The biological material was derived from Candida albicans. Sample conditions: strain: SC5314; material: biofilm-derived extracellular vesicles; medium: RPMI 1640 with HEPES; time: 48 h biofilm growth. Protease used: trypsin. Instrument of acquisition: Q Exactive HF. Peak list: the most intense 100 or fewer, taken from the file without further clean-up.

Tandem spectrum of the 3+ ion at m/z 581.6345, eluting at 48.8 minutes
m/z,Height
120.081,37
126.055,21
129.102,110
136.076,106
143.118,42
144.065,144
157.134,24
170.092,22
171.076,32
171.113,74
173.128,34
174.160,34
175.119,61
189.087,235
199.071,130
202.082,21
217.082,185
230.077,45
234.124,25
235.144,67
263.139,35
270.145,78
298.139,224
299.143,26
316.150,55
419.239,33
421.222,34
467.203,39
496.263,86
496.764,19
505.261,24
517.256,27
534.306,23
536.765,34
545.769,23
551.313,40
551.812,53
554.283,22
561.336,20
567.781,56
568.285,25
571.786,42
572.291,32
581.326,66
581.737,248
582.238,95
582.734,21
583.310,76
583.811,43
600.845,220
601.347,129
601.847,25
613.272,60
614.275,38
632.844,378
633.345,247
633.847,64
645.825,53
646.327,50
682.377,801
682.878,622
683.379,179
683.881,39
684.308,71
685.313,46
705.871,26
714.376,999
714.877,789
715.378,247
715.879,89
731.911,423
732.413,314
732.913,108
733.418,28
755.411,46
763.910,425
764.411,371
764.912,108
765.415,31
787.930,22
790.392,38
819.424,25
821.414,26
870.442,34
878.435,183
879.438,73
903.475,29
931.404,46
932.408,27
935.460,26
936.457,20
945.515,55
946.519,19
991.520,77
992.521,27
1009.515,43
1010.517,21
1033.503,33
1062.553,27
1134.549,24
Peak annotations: 136.076 -> imm Y, 175.119 -> y1+, 189.087 -> a2+, 199.071 -> b2-H2O+, 217.082 -> b2+, 235.144 -> int. VY-CO, 263.139 -> int. VY, 298.139 -> b3-H2O+, 299.143 -> b3-H2O+ isotope, 316.150 -> b3+, 419.239 -> int. YVR, 421.222 -> y3+, 505.261 -> y8++, 534.306 -> y4+, 551.313 -> y9-CH4SO++, 551.812 -> y9-CH4SO++ isotope, 583.310 -> y9++, 583.811 -> y9++ isotope, 600.845 -> y10-CH4SO++, 601.347 -> y10-CH4SO++ isotope, 601.847 -> y10-CH4SO++ 2nd isotope, 632.844 -> y10++, 633.345 -> y10++ isotope, 633.847 -> y10++ 2nd isotope, 682.377 -> y11-CH4SO++, 682.878 -> y11-CH4SO++ isotope, 683.379 -> y11-CH4SO++ 2nd isotope, 683.881 -> y11-CH4SO++ 3rd isotope, 714.376 -> y11++, 714.877 -> y11++ isotope, 715.378 -> y11++ 2nd isotope, 715.879 -> y11++ 3rd isotope, 731.911 -> y12-CH4SO++, 732.413 -> y12-CH4SO++ isotope, 732.913 -> y12-CH4SO++ 2nd isotope, 733.418 -> y12-CH4SO++ 3rd isotope, 763.910 -> y12++, 764.411 -> y12++ isotope, 764.912 -> y12++ 2nd isotope, 765.415 -> y12++ 3rd isotope, 945.515 -> y8-CH4SO+, 946.519 -> y8-CH4SO+ isotope, 1009.515 -> y8+, 1010.517 -> y8+ isotope
Peptide: DTVYVRPQSYIVM[+15.9949]R
Match probability: 99%
Mods: oxidation on M13
Mass error: -0.3 ppm
Intensity explained: 75%
Backbone bonds with an ion: 8 of 13
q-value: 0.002
Order not shown by the fragments: D1-T2, P7-Y10, V12-M13